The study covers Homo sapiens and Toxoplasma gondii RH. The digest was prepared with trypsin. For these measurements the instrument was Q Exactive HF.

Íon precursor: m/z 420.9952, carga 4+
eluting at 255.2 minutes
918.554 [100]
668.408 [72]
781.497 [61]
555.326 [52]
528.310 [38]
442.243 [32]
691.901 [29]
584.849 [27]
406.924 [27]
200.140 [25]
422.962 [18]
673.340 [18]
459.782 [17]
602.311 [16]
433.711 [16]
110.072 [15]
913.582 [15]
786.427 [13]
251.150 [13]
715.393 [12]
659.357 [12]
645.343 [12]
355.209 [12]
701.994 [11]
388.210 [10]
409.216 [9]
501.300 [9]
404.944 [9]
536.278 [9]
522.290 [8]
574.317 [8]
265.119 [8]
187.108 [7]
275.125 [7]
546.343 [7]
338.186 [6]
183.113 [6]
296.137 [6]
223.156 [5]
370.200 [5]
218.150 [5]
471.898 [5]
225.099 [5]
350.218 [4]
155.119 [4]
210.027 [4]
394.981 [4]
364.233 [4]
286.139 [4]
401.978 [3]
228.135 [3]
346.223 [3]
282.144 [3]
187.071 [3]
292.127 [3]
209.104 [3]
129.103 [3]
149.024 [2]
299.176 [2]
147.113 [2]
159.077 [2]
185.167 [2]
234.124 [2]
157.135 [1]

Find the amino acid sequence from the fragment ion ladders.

The neutral mass is 1679.952 Da for the 4+ precursor at m/z 420.9952.

y ladder (C-terminus first), start = water + proton (19.018):
y1 147.113: +128.095 = K
y2 218.150: +71.037 = A
y3 355.209: +137.059 = H
y4 442.243: +87.034 = S
y5 555.326: +113.083 = L/I
y6 668.408: +113.082 = L/I
y7 781.497: +113.089 = L/I
y8 918.554: +137.057 = H
Interval from the last y ion to the full peptide (MH+): 762.40 = a stretch that the mass alone does not identify

The b series is read from the N-terminus and starts from a proton (1.007):
b2 228.135: +227.128 = a gap that fits A + R, or L/I + N, or Q + V (order open)
b3 299.176: +71.041 = A

The complement of y 918.554 lies 464.24 from b 299.176: a stretch that the mass alone does not identify

Sequence with mass gaps: {227.128}A{464.24}HLLLSHAK. Read L as L or I.

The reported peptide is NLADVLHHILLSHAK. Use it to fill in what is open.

NL weighs 227.127, for the gap of 227.128.
DVLH weighs 464.238, for the gap of 464.24.
The whole peptide comes to 1679.947 Da, against 1679.952 measured.

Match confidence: very high
Ions assigned: 110.072 -> imm(H) | 129.103 -> y1-H2O | 147.113 -> y1 | 159.077 -> int AD-CO | 187.071 -> int AD | 200.140 -> a2 | 209.104 -> int HA | 218.150 -> y2 | 223.156 -> int LH-CO | 225.099 -> int SH | 228.135 -> b2 | 251.150 -> int LH | 275.125 -> int HH | 282.144 -> b3-NH3 | 286.139 -> int ADV | 296.137 -> int SHA | 299.176 -> b3 | 338.186 -> y3-NH3 | 350.218 -> int VLH | 355.209 -> y3 | 364.233 -> int HIL | 388.210 -> int LHH | 442.243 -> y4 | 459.782 -> y8²⁺ | 528.310 -> y9²⁺ | 555.326 -> y5 | 584.849 -> y10²⁺ | 668.408 -> y6 | 691.901 -> y12²⁺ | 781.497 -> y7 | 918.554 -> y8